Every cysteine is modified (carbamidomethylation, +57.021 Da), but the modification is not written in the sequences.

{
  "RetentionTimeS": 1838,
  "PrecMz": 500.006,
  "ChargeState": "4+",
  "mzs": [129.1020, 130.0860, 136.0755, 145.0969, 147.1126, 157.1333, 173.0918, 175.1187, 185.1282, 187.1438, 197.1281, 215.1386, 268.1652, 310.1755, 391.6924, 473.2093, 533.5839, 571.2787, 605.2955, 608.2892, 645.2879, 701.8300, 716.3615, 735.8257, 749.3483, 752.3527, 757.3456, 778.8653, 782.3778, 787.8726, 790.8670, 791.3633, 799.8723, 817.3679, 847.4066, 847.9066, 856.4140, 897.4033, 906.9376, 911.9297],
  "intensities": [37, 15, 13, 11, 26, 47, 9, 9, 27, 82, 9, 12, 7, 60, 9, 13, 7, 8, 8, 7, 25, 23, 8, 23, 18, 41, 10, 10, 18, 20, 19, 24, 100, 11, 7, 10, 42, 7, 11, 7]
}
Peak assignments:
y13++	799.87
int(TL-CO)	187.14
y2+	310.18
a2+	157.13
y14++	856.41
y1-H2O+	129.10
b2+	185.13
y1+	147.11
y13-NH3++	791.36
y13-H2O++	790.87
y12++	749.35
y6+	782.38
y1-NH3+	130.09
imm. Y	136.08
int(DSNR)	473.21
int(TL)	215.14
int(AT-CO)	145.10
y15++	906.94
y14-NH3++	847.91
int(TL-H2O)	197.13
y6++	391.69
int(AT)	173.09
y14+++	571.28
y14-H2O++	847.41
b3-H2O+	268.17
y7+	897.40
y13+++	533.58
Match: LATLTSRVEEDSNRDYK [very high]
PTMs: none
Formula: C83H137N25O32
Explained intensity: 76%
Backbone bonds with an ion: 8 of 16
From protein: Protein phosphatase 1 regulatory subunit 12B (PPP1R12B, O60237)
Observed mass: 1995.995 Da
Residues the ladder does not order: L1-A2, S6-E10, S12-D15

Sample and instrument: This sample is of Homo sapiens origin. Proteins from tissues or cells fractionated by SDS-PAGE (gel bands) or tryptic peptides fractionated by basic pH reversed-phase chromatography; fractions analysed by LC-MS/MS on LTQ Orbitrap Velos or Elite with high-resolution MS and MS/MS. Recorded for this sample: clinical group: histologically normal; time: fetal; material: heart; extract: basic reversed-phase peptide fractionation; method: basic reversed-phase fractionation, LTQ Orbitrap Elite; fraction: 23. Proteolysis was carried out with trypsin. Dissociation method: HCD.